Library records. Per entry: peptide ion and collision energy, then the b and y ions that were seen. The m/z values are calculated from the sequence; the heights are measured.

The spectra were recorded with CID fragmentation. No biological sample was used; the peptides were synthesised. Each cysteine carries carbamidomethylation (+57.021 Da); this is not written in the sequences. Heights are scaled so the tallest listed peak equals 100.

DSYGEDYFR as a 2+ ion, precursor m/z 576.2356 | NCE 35
175.119 [5] "y1"
203.066 [5] "b2"
322.187 [13] "y2"
366.130 [5] "b3"
423.151 [9] "b4"
475.206 [98] "y7++"
485.251 [12] "y3"
518.722 [5] "y8++"
552.194 [14] "b5"
600.278 [37] "y4"
667.221 [5] "b6"
729.320 [26] "y5"
786.342 [100] "y6"
830.284 [6] "b7"
949.405 [29] "y7"
977.352 [5] "b8"

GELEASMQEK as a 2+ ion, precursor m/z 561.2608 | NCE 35
187.071 [13] "b2"
276.155 [10] "y2"
300.155 [20] "b3"
311.647 [4] "y5++"
347.165 [1] "y6++"
404.214 [16] "y3"
411.687 [7] "y7++"
429.198 [34] "b4"
468.229 [100] "y8++"
500.235 [34] "b5"
532.750 [10] "y9++"
535.254 [40] "y4"
587.267 [12] "b6"
622.286 [69] "y5"
693.324 [74] "y6"
718.308 [10] "b7"
822.366 [58] "y7"
846.366 [9] "b8"
935.450 [27] "y8"
975.409 [16] "b9"

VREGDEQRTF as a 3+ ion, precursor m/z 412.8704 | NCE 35
166.086 [31] "y1"
256.177 [18] "b2"
267.134 [19] "y2"
276.150 [14] "y4++"
279.138 [28] "b5++"
340.672 [16] "y5++"
343.659 [65] "b6++"
385.219 [5] "b3"
398.185 [23] "y6++"
423.235 [51] "y3"
442.241 [5] "b4"
485.739 [39] "b8++"
491.217 [7] "y8++"
536.263 [100] "b9++"
551.294 [59] "y4"
557.268 [31] "b5"
569.268 [9] "y9++"
680.336 [5] "y5"
686.310 [11] "b6"

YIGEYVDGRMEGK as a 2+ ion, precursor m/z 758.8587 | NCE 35
277.155 [10] "b2"
333.177 [3] "y3"
334.176 [4] "b3"
446.221 [5] "y8++"
463.219 [12] "b4"
464.217 [8] "y4"
527.753 [14] "y9++"
592.774 [7] "b10++"
620.785 [100] "y11++"
626.282 [7] "b5"
657.295 [2] "b11++"
677.340 [82] "y6"
685.806 [4] "b12++"
725.350 [7] "b6"
792.367 [35] "y7"
840.377 [22] "b7"
891.435 [30] "y8"
1053.500 [7] "b9"
1054.499 [43] "y9"
1183.541 [2] "y10"
1184.541 [7] "b10"
1240.563 [33] "y11"
1313.583 [29] "b11"
1370.604 [4] "b12"

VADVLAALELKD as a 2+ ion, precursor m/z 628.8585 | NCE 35
262.140 [6] "y2"
286.140 [4] "b3"
375.224 [5] "y3"
385.208 [5] "b4"
486.292 [2] "y9++"
498.292 [28] "b5"
504.266 [9] "y4"
562.340 [100] "b11++"
569.329 [34] "b6"
579.324 [2] "y11++"
617.350 [6] "y5"
640.366 [28] "b7"
688.388 [9] "y6"
753.451 [31] "b8"
759.425 [13] "y7"
872.509 [11] "y8"
882.493 [16] "b9"
971.577 [1] "y9"
995.577 [43] "b10"
1086.604 [4] "y10"
1123.672 [3] "b11"

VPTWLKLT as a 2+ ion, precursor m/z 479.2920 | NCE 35
197.128 [9] "b2"
233.150 [5] "y2"
298.176 [3] "b3"
361.245 [7] "y3"
363.221 [2] "b6++"
381.231 [10] "y6++"
419.763 [15] "b7++"
429.758 [100] "y7++"
474.329 [2] "y4"
597.340 [4] "b5"
660.408 [11] "y5"
725.434 [8] "b6"
761.456 [22] "y6"
838.519 [9] "b7"
858.508 [7] "y7"

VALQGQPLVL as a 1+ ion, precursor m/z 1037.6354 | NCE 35
412.255 [1] "b4"
441.307 [6] "y4"
469.277 [3] "b5"
569.366 [2] "y5"
597.336 [26] "b6"
626.387 [8] "y6"
694.388 [1] "b7"
754.446 [3] "y7"
807.472 [15] "b8"
867.530 [8] "y8"
906.541 [100] "b9"

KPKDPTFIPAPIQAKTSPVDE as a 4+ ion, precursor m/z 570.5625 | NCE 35
263.087 [10] "y2"
398.229 [7] "b11+++"
435.924 [4] "b12+++"
459.209 [5] "y4"
464.269 [8] "b8++"
478.610 [8] "b13+++"
487.743 [2] "y9++"
502.289 [3] "b14+++"
544.987 [2] "b15+++"
546.241 [2] "y5"
548.313 [8] "b10++"
578.670 [2] "b16+++"
596.840 [2] "b11++"
607.680 [5] "b17+++"
640.031 [2] "b18+++"
653.382 [7] "b12++"
667.377 [4] "b6"
673.054 [100] "b19+++"
676.856 [2] "y13++"
685.365 [1] "y19+++"
711.397 [51] "b20+++"
717.411 [2] "b13++"
752.930 [2] "b14++"
846.420 [3] "y8"
927.530 [2] "b8"
974.479 [1] "y9"

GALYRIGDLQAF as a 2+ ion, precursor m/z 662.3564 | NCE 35
237.123 [6] "y2"
242.150 [3] "b3"
365.182 [5] "y3"
405.213 [1] "b4"
478.266 [5] "y4"
480.269 [4] "b9++"
541.785 [4] "y9++"
544.298 [15] "b10++"
561.314 [16] "b5"
579.817 [100] "b11++"
593.293 [5] "y5"
598.327 [7] "y10++"
633.846 [6] "y11++"
650.314 [8] "y6"
674.398 [12] "b6"
731.420 [13] "b7"
763.398 [10] "y7"
846.447 [12] "b8"
919.500 [8] "y8"
959.531 [19] "b9"
1082.563 [5] "y9"
1087.589 [26] "b10"
1158.627 [3] "b11"